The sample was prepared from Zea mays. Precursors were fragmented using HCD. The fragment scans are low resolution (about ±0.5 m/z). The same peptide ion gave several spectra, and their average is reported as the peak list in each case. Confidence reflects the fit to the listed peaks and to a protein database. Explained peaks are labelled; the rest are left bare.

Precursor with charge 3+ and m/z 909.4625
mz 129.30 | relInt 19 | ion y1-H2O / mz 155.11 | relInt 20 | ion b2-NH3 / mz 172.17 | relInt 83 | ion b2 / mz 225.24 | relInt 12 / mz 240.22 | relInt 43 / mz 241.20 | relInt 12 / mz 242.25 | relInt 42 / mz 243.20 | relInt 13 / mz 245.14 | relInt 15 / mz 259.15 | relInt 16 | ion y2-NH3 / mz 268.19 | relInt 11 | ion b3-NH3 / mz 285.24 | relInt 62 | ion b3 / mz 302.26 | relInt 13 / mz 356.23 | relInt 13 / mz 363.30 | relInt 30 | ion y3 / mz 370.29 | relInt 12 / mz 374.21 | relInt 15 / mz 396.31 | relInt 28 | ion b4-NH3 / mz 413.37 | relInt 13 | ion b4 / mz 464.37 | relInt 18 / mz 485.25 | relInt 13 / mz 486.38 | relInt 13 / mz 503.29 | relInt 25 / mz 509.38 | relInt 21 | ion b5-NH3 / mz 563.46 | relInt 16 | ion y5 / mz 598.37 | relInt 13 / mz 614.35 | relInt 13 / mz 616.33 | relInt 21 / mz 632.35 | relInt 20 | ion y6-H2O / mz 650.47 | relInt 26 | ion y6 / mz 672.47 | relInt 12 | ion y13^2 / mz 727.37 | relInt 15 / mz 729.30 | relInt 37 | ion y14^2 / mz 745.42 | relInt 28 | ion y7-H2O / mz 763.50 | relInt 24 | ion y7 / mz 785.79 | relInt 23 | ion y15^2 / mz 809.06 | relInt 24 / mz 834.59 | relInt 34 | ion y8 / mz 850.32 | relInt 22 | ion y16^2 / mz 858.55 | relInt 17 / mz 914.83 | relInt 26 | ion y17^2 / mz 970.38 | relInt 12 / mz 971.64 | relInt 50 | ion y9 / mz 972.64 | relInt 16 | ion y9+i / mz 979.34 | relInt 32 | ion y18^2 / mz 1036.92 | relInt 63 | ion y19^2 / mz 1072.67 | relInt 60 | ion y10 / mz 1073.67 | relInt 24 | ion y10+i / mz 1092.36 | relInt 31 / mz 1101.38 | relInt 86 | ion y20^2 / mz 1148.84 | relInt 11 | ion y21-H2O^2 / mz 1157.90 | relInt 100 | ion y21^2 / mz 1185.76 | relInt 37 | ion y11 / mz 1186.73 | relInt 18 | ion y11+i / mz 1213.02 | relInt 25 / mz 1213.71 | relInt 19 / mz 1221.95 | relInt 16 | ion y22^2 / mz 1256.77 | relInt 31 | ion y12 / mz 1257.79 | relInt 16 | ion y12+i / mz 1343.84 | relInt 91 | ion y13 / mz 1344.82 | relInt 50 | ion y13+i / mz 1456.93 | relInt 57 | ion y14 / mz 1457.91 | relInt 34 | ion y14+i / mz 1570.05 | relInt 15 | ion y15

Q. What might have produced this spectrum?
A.
1. GNLQLEDEEEIISAITHALSSISEK | 99%